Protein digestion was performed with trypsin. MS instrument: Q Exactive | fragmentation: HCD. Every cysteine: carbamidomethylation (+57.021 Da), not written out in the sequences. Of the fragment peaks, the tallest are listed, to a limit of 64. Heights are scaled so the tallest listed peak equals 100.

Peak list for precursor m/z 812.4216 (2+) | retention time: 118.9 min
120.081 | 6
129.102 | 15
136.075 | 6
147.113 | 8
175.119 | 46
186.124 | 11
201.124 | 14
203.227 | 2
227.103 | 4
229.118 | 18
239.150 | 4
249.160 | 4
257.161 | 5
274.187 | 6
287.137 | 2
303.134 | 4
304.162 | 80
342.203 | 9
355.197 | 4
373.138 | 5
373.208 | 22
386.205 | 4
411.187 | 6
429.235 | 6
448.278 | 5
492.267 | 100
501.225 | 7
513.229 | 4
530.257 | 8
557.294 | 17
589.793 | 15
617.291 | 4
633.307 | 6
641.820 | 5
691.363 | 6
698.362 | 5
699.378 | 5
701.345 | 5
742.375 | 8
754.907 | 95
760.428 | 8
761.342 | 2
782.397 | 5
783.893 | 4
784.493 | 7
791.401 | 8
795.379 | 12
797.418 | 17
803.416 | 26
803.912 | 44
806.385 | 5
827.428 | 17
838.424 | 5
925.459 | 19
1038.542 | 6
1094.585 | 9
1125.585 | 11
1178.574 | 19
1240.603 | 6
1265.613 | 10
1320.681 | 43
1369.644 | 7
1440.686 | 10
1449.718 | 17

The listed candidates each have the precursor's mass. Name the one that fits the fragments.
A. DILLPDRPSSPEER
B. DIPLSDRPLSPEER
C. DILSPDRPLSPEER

The answer is C, DILSPDRPLSPEER. Matched b and y fragment ions: 12 for A, 13 for B and 16 for C.

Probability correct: 0.99
Marked peaks: 175.119 y1 +R, 304.162 y2 +E, 530.257 y4 +PE, 617.291 y5 +S, 827.428 y7 +PL, 492.267 y8(2+) +R, 641.820 y11(2+) +SPD, 698.362 y12(2+) +L, 754.907 y13(2+) +I, 229.118 b2 +DI, 342.203 b3 +L, 429.235 b4 +S, 797.418 b7 +PDR, 1094.585 b10 +PLS, 1320.681 b12 +PE, 1449.718 b13 +E, 287.137 y2-NH3, 513.229 y4-NH3, 1178.574 y10-NH3, 589.793 y10-NH3(2+), 1265.613 y11-NH3, 633.307 y11-NH3(2+), 201.124 a2, 803.416 prec-H2O(2+), 803.912 prec-NH3(2+), 227.103 int. PE